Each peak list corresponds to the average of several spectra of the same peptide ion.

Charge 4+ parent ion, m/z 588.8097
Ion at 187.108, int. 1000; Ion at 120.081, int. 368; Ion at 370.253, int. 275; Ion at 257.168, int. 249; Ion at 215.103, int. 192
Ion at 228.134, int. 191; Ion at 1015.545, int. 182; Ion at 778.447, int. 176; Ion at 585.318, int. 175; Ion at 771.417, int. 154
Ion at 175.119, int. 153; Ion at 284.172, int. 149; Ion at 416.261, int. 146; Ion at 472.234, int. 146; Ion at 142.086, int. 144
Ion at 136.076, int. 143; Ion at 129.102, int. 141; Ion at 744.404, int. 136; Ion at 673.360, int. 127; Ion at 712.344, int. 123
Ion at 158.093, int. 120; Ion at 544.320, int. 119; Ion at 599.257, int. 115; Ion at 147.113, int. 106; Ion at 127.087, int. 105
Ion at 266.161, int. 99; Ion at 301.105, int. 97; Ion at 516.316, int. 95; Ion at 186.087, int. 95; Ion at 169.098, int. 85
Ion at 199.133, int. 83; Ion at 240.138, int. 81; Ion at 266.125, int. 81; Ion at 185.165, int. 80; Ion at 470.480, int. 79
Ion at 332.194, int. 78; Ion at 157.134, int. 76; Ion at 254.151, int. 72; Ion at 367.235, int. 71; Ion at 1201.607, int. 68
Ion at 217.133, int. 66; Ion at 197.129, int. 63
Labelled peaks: y1 +K = 147.113 | y2 +H = 284.172 | y4 +GM = 472.234 | y5 +L = 585.318 | y7 +SV = 771.417 | y9 +PF = 1015.545 | y11 +AD = 1201.607 | b2 +DV = 215.103 | y1-H2O = 129.102 | y2-H2O = 266.161 | a2 = 187.108 | NA-CO internal = 158.093 | NA internal = 186.087 | IN internal = 228.134 | AGH internal = 266.125 | PFSVL internal = 544.320 | imm F = 120.081
Putative peptide: DVINALIAGHFADPFSVLGMHK [good, 90%]
Modifications: none; Elemental formula: C108H166N28O29S; Calculated monoisotopic mass: 2351.2096 Da; Intensity explained: 54%; Source protein: 1,4-alpha-glucan branching enzyme GlgB (glgB, P07762); Organism: Escherichia coli; Order not shown by the fragments: D1-V2, I3-F11, A12-D13, P14-F15, S16-V17, G19-M20

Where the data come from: The sample originates from Escherichia coli. Fragmented using HCD.